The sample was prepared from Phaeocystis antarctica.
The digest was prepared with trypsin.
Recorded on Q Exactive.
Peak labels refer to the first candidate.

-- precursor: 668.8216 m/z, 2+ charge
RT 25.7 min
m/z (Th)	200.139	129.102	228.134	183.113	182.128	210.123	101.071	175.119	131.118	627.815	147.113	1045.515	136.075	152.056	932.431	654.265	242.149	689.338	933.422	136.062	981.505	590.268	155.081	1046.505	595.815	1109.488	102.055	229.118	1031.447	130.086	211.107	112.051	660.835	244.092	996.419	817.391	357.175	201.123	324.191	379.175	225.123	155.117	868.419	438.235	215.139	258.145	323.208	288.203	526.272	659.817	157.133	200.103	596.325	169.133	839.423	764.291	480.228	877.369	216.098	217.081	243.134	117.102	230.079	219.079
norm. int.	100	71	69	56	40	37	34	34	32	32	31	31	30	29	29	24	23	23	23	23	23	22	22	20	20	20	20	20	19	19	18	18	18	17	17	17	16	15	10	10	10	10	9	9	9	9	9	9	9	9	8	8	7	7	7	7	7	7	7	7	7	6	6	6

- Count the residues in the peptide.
  The peptide is 11 residues long.

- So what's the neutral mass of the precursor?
  1335.629 Da [(m/z − 1.00728) × 2].

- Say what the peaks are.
  101.07 (a1); 175.12 (y1); 200.14 (a2); 210.12 (b2-H2O); 211.11 (b2-NH3); 228.13 (b2); 323.21 (b3-H2O); 324.19 (b3-NH3); 357.18 (IDQ internal); 379.18 (y3); 438.24 (b4-H2O); 590.27 (y5-CH4SO); 654.27 (y5); 659.82 (precursor-H2O 2+); 689.34 (y6-CH4SO); 817.39 (y7-CH4SO); 996.42 (y8); 1109.49 (y9)

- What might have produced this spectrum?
    QVIDQVM[Oxidation]QGM[Oxidation]R [99%]

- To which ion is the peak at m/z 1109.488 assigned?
  The identity of the m/z 1109.488 peak is y9: the last 9 residues (IDQVMQGMR), charge 1+.

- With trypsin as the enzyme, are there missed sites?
  No.